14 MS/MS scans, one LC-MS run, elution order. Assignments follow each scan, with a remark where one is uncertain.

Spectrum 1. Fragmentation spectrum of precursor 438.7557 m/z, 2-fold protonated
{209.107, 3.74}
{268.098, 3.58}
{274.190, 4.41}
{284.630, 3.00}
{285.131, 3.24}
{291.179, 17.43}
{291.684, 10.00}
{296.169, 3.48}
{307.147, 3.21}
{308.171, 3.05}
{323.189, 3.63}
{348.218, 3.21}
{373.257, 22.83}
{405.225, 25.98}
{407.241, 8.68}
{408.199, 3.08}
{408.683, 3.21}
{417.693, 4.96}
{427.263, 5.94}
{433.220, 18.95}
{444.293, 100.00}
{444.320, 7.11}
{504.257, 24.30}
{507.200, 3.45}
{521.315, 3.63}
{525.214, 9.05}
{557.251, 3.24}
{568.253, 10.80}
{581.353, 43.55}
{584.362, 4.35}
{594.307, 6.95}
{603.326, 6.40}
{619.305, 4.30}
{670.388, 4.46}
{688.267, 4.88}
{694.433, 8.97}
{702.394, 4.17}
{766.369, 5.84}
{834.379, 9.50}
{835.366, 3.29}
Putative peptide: (-17.03)-QALHAVVR (99%)
Mods: cyclisation to pyroglutamate on the N-terminus
Elemental formula: C39H65N13O10
Order not fixed by the main ion series: Q1-A2
Ion assignments: y2 at 274.19, y5^2+ at 291.18, internal-HAV at 308.17, y3 at 373.26, a4 at 405.23, internal-HAVV at 407.24, y4-NH3 at 427.26, b4 at 433.22, y4 at 444.29, b5 at 504.26, y5 at 581.35, b6 at 603.33, y6 at 694.43, b7 at 702.39

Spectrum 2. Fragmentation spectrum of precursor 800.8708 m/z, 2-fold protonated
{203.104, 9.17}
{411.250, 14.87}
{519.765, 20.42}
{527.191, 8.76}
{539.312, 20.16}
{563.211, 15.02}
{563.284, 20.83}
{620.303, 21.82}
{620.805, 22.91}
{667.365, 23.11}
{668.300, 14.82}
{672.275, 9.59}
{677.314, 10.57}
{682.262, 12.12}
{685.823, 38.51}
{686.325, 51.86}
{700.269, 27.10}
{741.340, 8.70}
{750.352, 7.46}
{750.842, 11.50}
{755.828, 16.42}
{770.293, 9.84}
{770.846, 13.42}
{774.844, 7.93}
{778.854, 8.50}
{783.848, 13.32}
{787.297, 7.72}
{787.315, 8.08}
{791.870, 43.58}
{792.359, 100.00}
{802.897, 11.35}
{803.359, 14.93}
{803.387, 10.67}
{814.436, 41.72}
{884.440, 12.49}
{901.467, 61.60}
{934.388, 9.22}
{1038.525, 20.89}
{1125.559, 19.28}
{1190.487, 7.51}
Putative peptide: NEMTSHSFQQHVR (99%)
Mods: none
Elemental formula: C66H101N23O22S
Order not fixed by the main ion series: N1-T4, H11-R13
Ion assignments: y3 at 411.25, y8^2+ at 519.77, y4 at 539.31, b5 at 563.21, y9^2+ at 563.28, y5 at 667.37, a6 at 672.28, b6-H2O at 682.26, b6 at 700.27, b7 at 787.30, prec-H2O^2+ at 791.87, prec-NH3^2+ at 792.36, y6 at 814.44, y7-NH3 at 884.44, y7 at 901.47, b8 at 934.39, y8 at 1038.53, y9 at 1125.56, b10 at 1190.49

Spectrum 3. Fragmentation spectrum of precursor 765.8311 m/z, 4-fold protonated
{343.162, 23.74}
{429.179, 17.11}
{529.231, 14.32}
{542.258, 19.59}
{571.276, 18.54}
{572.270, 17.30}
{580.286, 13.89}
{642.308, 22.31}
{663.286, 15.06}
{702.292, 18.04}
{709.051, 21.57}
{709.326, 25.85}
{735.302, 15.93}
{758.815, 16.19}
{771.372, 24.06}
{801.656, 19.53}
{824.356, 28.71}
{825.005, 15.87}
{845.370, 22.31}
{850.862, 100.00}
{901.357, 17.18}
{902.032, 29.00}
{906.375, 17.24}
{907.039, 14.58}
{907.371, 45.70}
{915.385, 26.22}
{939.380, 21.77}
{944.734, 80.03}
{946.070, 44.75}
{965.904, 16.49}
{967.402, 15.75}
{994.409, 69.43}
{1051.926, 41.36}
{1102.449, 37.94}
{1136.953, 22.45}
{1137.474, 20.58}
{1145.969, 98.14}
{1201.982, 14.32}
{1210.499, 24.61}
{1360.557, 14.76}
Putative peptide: VEIGGDAQSTDGTEPSHMHTADDENYQR (99%)
Mods: none
Elemental formula: C123H186N38O52S
Order not fixed by the main ion series: V1-E2, G4-D6, P15-S16, H17-A21, N25-R28
Ion assignments: internal-IGGD at 343.16, b6 at 571.28, y4 at 580.29, b7 at 642.31, y17^3+ at 663.29, y5 at 709.33, y19^3+ at 735.30, y12^2+ at 758.82, y6 at 824.36, y14^2+ at 850.86, y15-H2O^2+ at 906.38, y25^3+ at 907.04, y25^3+ iso1 at 907.37, y15^2+ at 915.39, y7 at 939.38, y26^3+ at 944.73, y16^2+ at 965.90, y17^2+ at 994.41, y18^2+ at 1051.93, y19^2+ at 1102.45, y20-H2O^2+ at 1136.95, y20-NH3^2+ at 1137.47, y20^2+ at 1145.97

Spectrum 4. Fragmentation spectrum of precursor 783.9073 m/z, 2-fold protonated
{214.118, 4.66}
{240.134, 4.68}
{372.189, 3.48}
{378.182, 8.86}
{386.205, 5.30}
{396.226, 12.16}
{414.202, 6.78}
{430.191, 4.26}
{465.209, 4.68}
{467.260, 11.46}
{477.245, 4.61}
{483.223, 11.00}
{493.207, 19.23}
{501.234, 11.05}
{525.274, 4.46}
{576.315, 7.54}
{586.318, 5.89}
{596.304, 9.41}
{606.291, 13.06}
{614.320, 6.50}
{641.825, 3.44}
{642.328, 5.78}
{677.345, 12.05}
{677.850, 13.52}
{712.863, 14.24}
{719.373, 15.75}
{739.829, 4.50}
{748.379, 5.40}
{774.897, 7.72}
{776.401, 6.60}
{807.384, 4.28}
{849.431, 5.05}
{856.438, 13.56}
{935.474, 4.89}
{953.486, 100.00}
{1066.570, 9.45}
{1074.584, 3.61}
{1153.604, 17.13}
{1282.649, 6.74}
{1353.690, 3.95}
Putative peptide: AAAAESLPHLLDC(+57.02)AK (99%)
Mods: carbamidomethylation on C13
Elemental formula: C67H111N19O22S
Order not fixed by the main ion series: C13-K15
Ion assignments: b3 at 214.12, y3 at 378.18, a5 at 386.21, b5 at 414.20, y8^2+ at 477.25, b6-H2O at 483.22, y4 at 493.21, b6 at 501.23, y9-NH3^2+ at 525.27, internal-PHLLD at 576.32, b12-H2O^2+ at 586.32, b7-H2O at 596.30, y5 at 606.29, b7 at 614.32, y11^2+ at 641.83, y12^2+ at 677.35, y12^2+ iso1 at 677.85, y13^2+ at 712.86, y6 at 719.37, y14^2+ at 748.38, prec-H2O^2+ at 774.90, y7 at 856.44, y8-H2O at 935.47, y8 at 953.49, y9 at 1066.57, b11 at 1074.58, y10 at 1153.60, y11 at 1282.65, y12 at 1353.69

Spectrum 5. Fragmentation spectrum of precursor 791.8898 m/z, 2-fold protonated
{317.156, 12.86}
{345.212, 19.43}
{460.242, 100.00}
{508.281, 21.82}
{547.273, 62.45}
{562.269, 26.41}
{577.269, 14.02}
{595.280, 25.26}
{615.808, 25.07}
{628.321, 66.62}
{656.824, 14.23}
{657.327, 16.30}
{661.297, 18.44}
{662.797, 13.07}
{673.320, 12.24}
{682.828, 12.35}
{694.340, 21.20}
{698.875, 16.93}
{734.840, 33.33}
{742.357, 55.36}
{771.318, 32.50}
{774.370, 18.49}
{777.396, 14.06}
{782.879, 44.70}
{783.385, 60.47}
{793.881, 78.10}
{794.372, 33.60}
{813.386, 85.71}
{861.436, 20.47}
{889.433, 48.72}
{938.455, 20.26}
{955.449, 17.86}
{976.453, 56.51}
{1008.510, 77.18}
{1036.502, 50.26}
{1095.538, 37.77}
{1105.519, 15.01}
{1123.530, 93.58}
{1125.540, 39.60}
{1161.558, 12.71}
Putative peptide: RLWGDNFFSPSEK (90%)
Mods: none
Elemental formula: C73H103N19O21
Order not fixed by the main ion series: R1-D5, P10-K13
Ion assignments: y4 at 460.24, y5 at 547.27, b9^2+ at 562.27, b5 at 628.32, y6 at 694.34, b6 at 742.36, prec-H2O^2+ at 782.88, prec-H2O^2+ iso1 at 783.39, a7 at 861.44, b7 at 889.43, y8 at 955.45, a8 at 1008.51, b8 at 1036.50, a9 at 1095.54, b9-H2O at 1105.52, b9 at 1123.53

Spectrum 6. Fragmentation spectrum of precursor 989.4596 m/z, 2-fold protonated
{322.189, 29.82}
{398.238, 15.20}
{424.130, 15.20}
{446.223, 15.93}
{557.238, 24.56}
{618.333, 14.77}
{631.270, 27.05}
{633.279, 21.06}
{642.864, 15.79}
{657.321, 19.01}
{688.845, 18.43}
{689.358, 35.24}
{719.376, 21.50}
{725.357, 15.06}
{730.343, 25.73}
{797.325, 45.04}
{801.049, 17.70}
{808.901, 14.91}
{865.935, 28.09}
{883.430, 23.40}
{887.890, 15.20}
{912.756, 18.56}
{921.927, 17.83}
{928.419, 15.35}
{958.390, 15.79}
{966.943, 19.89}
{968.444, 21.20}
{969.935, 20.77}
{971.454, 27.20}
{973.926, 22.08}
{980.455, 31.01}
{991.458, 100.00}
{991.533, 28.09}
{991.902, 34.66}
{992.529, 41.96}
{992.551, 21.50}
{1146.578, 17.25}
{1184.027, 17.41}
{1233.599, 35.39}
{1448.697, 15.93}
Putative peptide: C(+57.02)QEIEHPLLEEYDFR (40%) or C(+57.02)QELEHPLLEEYDFR (20%)
These differ only by I and L, which have the same mass.
Ion assignments (first sequence): y2 at 322.19, b6 at 797.33, y7 at 971.45, prec-H2O^2+ at 980.46

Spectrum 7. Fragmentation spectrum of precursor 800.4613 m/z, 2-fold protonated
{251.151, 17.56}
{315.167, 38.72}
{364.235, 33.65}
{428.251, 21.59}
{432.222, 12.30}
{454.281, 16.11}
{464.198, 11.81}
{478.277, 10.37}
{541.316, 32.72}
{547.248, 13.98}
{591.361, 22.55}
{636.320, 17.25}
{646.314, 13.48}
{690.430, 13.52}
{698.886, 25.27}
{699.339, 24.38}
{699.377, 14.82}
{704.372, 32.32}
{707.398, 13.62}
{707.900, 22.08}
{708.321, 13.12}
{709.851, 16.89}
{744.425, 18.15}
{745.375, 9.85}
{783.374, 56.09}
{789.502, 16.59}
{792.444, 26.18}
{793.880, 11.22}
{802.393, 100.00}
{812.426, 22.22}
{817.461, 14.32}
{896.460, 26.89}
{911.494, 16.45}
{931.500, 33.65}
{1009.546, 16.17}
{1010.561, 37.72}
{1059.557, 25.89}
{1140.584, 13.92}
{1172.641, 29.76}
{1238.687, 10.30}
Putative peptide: SVQILQNIYSHLGK (90%)
Mods: none
Elemental formula: C72H118N20O21
Order not fixed by the main ion series: S1-V2, H11-L12, G13-K14
Ion assignments: b3 at 315.17, b4 at 428.25, y4 at 454.28, y5 at 541.32, b12^2+ at 698.89, y6 at 704.37, y12^2+ at 707.40, y12^2+ iso1 at 707.90, y7 at 817.46, y8 at 931.50, y9 at 1059.56, y10 at 1172.64

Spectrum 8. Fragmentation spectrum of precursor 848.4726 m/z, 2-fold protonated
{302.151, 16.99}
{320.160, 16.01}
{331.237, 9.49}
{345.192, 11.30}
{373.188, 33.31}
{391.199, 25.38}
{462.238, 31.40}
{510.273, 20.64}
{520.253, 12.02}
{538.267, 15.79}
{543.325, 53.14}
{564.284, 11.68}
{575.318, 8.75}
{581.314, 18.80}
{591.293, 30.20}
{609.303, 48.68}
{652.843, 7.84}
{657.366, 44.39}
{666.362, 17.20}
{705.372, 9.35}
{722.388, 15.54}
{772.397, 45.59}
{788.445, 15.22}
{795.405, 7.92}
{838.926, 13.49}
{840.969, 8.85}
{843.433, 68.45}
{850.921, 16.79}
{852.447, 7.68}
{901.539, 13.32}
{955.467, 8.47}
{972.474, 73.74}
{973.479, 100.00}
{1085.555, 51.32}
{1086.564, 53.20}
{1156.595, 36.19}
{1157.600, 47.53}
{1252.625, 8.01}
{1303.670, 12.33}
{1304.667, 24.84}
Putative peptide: KFNYLELSEQIALK (90%)
Mods: none
Elemental formula: C79H126N18O23
Order not fixed by the main ion series: K1-L5, L7-Q10, A12-K14
Ion assignments: y3 at 331.24, b3-NH3 at 373.19, b5 at 666.36, b6 at 795.41, y8 at 901.54, b10 at 1252.63

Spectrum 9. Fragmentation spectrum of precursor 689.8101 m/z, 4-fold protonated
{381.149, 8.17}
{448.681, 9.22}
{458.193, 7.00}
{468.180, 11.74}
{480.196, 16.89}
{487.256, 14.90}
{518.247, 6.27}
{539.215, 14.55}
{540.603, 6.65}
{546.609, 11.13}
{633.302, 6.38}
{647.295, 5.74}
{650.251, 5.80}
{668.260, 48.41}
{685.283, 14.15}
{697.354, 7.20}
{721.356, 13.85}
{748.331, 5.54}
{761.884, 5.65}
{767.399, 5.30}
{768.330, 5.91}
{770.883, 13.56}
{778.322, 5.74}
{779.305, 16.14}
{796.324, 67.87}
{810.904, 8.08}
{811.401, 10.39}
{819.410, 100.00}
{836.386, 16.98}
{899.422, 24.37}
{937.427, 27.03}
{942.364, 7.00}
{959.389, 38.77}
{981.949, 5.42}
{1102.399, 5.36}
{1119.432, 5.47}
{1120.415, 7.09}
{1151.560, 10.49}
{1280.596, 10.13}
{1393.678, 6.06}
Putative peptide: TNHDAEQYC(+57.02)PFLETLTDAEMDKK (99%)
Mods: carbamidomethylation on C9
Elemental formula: C117H178N30O43S2
Order not fixed by the main ion series: T1-D4, T14-L15, A18-K23
Ion assignments: b4 at 468.18, b8^2+ at 480.20, internal-PFLE at 487.26, internal-C(+57.02)PFL at 518.25, b5 at 539.22, y14^3+ at 546.61, y5-NH3 at 633.30, b6-H2O at 650.25, b6 at 668.26, y12^2+ at 697.35, y6 at 721.36, y13-H2O^2+ at 761.88, a7 at 768.33, y13^2+ at 770.88, b7-H2O at 778.32, b7-NH3 at 779.31, b7 at 796.32, y14-NH3^2+ at 810.90, y14-NH3^2+ iso1 at 811.40, y14^2+ at 819.41, y7 at 836.39, y15^2+ at 899.42, y8 at 937.43, b8-NH3 at 942.36, b8 at 959.39, b9-NH3 at 1102.40, b9 at 1119.43, y10 at 1151.56, y11 at 1280.60, y12 at 1393.68

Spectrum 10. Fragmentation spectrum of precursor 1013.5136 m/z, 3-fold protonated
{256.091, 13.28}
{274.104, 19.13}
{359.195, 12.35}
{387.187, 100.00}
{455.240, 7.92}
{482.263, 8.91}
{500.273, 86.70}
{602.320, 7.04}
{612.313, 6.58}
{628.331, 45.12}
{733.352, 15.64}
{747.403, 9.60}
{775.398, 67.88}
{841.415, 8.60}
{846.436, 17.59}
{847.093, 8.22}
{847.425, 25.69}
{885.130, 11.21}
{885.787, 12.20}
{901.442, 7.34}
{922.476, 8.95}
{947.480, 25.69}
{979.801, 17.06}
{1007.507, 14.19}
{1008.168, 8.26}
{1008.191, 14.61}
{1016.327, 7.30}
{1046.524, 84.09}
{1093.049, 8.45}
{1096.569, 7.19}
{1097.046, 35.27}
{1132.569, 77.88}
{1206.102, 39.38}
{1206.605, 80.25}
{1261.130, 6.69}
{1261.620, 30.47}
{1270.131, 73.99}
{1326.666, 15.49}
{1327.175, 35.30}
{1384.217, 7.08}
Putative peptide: DSALIQFATPQQAAVAHQNLDHVTMFGK (90%)
Mods: none
Elemental formula: C134H208N38O41S
Order not fixed by the main ion series: D1-A3, P10-K28
Ion assignments: b3-H2O at 256.09, b3 at 274.10, a4 at 359.20, b4 at 387.19, b5-H2O at 482.26, b5 at 500.27, b6 at 628.33, a7 at 747.40, b7 at 775.40, b8 at 846.44, y25^3+ at 922.48, b9 at 947.48, prec-H2O^3+ at 1007.51, y19^2+ at 1046.52, y20^2+ at 1097.05, y21^2+ at 1132.57, y22^2+ at 1206.10, y22^2+ iso1 at 1206.61, y23-H2O^2+ at 1261.13, y23-NH3^2+ at 1261.62, y23^2+ at 1270.13, y24^2+ at 1326.67, y24^2+ iso1 at 1327.18

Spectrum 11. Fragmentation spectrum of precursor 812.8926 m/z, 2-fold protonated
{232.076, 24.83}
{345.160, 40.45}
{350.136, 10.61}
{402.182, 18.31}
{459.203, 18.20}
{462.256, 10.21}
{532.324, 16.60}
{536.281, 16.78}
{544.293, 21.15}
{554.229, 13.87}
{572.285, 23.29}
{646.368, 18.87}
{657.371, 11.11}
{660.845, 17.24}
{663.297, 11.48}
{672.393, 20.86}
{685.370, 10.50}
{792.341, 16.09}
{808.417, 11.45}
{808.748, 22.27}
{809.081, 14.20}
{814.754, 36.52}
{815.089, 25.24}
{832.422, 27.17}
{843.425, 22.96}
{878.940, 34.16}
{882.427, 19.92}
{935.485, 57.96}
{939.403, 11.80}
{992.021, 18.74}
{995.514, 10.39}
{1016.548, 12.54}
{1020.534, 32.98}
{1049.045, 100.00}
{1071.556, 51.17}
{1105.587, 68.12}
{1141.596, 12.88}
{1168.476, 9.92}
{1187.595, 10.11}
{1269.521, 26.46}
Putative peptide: GFSFDPDNVNFPLR (60%)
Ion assignments: y4 at 532.32, y9^2+ at 536.28, b5 at 554.23, y5 at 646.37, y9 at 1071.56

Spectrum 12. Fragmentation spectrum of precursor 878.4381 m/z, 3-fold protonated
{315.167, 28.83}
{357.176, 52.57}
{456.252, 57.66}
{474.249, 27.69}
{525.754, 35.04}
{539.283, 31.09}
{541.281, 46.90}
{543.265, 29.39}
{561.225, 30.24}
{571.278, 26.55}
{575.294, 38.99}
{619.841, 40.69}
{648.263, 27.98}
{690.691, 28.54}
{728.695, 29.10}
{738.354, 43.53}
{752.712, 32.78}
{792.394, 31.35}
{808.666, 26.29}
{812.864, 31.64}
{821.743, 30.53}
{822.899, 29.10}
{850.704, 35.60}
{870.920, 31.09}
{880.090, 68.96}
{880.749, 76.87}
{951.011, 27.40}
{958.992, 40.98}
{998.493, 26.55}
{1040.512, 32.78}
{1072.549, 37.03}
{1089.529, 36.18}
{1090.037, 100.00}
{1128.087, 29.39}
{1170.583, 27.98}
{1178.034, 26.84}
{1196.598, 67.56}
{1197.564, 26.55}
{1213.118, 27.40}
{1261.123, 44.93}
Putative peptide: LGADVTC(+57.02)VEFLSHIGGVGIDMEVSK (60%)
Ion assignments: b4 at 357.18, b5 at 456.25, b6-H2O at 539.28, y5-H2O at 575.29, y18^2+ at 958.99, y20^2+ at 1089.53, y22^2+ at 1196.60

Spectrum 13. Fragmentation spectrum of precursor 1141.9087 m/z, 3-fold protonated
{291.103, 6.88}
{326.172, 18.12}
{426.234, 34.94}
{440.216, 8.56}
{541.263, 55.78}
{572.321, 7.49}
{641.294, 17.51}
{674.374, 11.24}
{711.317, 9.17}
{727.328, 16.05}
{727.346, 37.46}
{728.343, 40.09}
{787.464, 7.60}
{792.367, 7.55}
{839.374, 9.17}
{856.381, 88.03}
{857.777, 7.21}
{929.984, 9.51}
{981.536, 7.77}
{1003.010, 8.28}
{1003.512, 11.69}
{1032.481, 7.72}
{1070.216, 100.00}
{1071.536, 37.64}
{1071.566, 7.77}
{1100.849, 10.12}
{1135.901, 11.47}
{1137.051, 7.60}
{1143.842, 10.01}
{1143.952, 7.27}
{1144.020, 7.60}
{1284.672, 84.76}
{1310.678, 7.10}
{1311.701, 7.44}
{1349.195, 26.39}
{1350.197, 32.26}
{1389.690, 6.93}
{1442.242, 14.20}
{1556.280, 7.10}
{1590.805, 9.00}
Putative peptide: TNPLDWEPFFSQLDTFTLQVEQIEEIRK (90%)
Mods: none
Elemental formula: C157H235N37O49
Protein: SUEL-type lectin domain-containing protein (EDS130_LOCUS10618, A0A814C7F8)
Position in protein: 390-417
Order not fixed by the main ion series: T1-N2, P8-Q12, L13-Q19, V20-Q22, E24-K28
Ion assignments: internal-PLD at 326.17, b4 at 426.23, internal-NPLD at 440.22, b5 at 541.26, y9^2+ at 572.32, internal-PLDWE at 641.29, y5 at 674.37, b6 at 727.35, y6 at 787.46, b7 at 856.38, y16^2+ at 981.54, y26^3+ at 1070.22, prec-H2O^3+ at 1135.90, y21^2+ at 1284.67, y22^2+ at 1349.20, y23^2+ at 1442.24, y25^2+ at 1556.28

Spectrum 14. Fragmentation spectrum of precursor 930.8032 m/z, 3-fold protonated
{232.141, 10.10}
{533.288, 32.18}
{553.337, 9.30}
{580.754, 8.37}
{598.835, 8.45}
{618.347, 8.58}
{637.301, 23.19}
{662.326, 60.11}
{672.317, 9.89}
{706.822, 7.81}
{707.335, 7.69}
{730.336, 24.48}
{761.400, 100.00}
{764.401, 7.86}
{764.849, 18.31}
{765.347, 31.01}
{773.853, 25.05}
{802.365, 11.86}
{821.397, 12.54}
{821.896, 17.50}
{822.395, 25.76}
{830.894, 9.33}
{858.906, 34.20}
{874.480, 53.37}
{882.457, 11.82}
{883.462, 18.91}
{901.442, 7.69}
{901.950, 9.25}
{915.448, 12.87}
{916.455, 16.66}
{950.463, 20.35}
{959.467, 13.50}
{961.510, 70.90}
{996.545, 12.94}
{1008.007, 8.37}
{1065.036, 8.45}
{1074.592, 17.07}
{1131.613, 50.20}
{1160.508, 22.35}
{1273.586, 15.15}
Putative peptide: LEGAHYGVMSDIWSLGLSLVEMAVGR (90%)
Mods: none
Elemental formula: C124H196N32O37S2
Order not fixed by the main ion series: L1-D11, M22-V24, G25-R26
Ion assignments: y2 at 232.14, y5 at 533.29, b11^2+ at 580.75, b12^2+ at 637.30, y6 at 662.33, b13^2+ at 730.34, y7 at 761.40, b14-H2O^2+ at 764.85, b14-H2O^2+ iso1 at 765.35, b14^2+ at 773.85, b15-H2O^2+ at 821.40, b15-H2O^2+ iso1 at 821.90, b15-H2O^2+ iso2 at 822.40, b16^2+ at 858.91, y8 at 874.48, b17^2+ at 915.45, y9 at 961.51, b20^2+ at 1065.04, y10 at 1074.59, y11 at 1131.61, b11 at 1160.51, b12 at 1273.59

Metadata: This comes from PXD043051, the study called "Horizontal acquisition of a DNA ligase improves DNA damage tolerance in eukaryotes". Organism of origin: Adineta vaga. The sample: material: whole animal soluble protein extract. Digestion of the proteins employed trypsin. Instrument: timsTOF Pro.